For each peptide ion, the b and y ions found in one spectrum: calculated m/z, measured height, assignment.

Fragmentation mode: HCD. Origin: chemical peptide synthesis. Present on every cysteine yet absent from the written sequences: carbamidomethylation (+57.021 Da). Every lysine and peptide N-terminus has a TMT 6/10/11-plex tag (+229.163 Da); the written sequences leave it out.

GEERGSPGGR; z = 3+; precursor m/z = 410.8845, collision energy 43
175.119; 54 "y1",
193.611; 22 "y4++",
232.140; 6 "y2",
287.192; 23 "b1",
289.162; 33 "y3",
343.688; 18 "y7++",
351.193; 12 "b4++",
379.703; 14 "b5++",
386.215; 100 "y4",
408.210; 39 "y8++",
416.234; 49 "b2",
423.219; 27 "b6++",
473.247; 15 "y5",
500.256; 15 "b8++",
530.268; 47 "y6",
545.277; 25 "b3"

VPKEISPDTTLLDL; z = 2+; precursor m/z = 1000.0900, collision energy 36
132.102; 1 "y1",
247.129; 8 "y2",
329.239; 66 "b1",
360.213; 2 "y3",
426.291; 1 "b2",
605.384; 2 "b7++",
662.897; 100 "b8++",
713.421; 45 "b9++",
763.945; 94 "b10++",
783.549; 3 "b3",
820.487; 38 "b11++",
877.029; 10 "b12++",
912.592; 11 "b4",
934.543; 27 "b13++",
1025.676; 10 "b5",
1112.708; 11 "b6",
1324.788; 5 "b8",
1425.835; 3 "b9",
1526.883; 2 "b10",
1639.967; 2 "b11",
1670.941; 3 "y13"

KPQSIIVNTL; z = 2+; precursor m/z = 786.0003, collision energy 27
233.150; 8 "y2",
347.193; 6 "y3",
446.261; 3 "y4",
506.831; 34 "b5++",
559.345; 2 "y5",
563.373; 83 "b6++",
587.428; 21 "b1",
612.908; 100 "b7++",
669.929; 78 "b8++",
720.453; 62 "b9++",
812.539; 2 "b3",
899.571; 2 "b4",
984.572; 4 "y9",
1012.656; 6 "b5",
1125.740; 10 "b6",
1224.808; 8 "b7",
1338.851; 2 "b8"

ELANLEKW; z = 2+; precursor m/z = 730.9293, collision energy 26
359.213; 39 "b1",
472.297; 28 "b2",
543.334; 28 "b3",
562.355; 44 "y2",
628.884; 100 "b7++",
657.377; 17 "b4",
691.398; 22 "y3",
770.461; 22 "b5",
804.482; 17 "y4",
899.504; 39 "b6",
918.525; 22 "y5",
989.562; 28 "y6",
1102.646; 39 "y7"

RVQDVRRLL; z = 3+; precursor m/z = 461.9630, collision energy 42
132.102; 8 "y1",
193.639; 5 "b1++",
245.186; 3 "y2",
279.198; 1 "y4++",
307.203; 3 "b3++",
328.732; 100 "y5++",
364.716; 21 "b4++",
386.271; 9 "b1",
401.287; 9 "y3",
414.250; 2 "b5++",
450.275; 2 "y7++",
485.340; 8 "b2",
492.301; 7 "b6++",
499.809; 2 "y8++",
613.398; 8 "b3",
728.425; 26 "b4"

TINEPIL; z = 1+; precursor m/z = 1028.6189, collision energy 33
245.186; 3 "y2",
331.218; 38 "b1",
342.239; 8 "y3",
444.302; 33 "b2",
558.345; 46 "b3",
687.387; 100 "b4",
784.440; 17 "b5",
897.524; 17 "b6"